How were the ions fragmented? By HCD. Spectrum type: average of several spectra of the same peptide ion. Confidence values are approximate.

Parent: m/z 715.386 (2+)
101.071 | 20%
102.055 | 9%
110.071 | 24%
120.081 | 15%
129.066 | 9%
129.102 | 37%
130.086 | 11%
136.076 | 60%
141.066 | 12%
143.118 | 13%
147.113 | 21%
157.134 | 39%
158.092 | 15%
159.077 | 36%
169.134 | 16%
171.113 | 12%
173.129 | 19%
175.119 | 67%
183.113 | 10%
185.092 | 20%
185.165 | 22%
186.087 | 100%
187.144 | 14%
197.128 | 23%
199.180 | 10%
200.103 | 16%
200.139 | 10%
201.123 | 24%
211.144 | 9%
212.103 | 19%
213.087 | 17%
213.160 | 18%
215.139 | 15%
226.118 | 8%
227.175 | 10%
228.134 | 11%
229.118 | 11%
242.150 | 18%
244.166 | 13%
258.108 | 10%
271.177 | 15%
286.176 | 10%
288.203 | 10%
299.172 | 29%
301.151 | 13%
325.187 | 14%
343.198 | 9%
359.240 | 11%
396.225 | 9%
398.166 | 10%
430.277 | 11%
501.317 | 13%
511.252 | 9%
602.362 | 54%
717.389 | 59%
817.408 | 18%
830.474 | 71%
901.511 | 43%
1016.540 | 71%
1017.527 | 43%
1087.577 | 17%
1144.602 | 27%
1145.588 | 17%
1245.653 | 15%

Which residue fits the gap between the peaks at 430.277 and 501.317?
The residue mass of alanine (A) is 71.037, which matches the gap of 71.040.

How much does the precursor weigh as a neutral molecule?
1428.757 Da; that is (m/z − 1.00728) times 2.

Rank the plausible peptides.
LATGAN[+0.9840]ALDTAAAIR
Match probability: 99%
Alternative assignments: none close

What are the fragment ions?
y1 = 175.119; y2 = 288.203; y3 = 359.240; y4 = 430.277; y5 = 501.317; y6 = 602.362; y7 = 717.389; y8 = 830.474; y9 = 901.511; y10 = 1016.540; y11 = 1087.577; y12 = 1144.602; y13 = 1245.653; b3 = 286.176; b4 = 343.198; y1-NH3 = 158.092; y2-NH3 = 271.177; b4-H2O = 325.187; b5-H2O = 396.225; b6-H2O = 511.252; a2 = 157.134; internal GA-CO = 101.071; internal GA = 129.066; internal TG-H2O = 141.066; internal TG = 159.077; internal LD-CO = 201.123; internal LD = 229.118; internal AN[+0.9840]A = 258.108; internal ATGA = 301.151; y10 13C = 1017.527; y12 13C = 1145.588

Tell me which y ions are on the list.
y1, y2, y3, y4, y5, y6, y7, y8, y9, y10, y11, y12 and y13.

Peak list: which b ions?
b3 and b4.

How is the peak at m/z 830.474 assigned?
The peak at m/z 830.474 comes from y8, that is, the last 8 residues (LDTAAAIR), charge 1+.

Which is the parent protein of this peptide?
Multidrug efflux pump subunit AcrB (acrB, P31224), residues 293 to 307.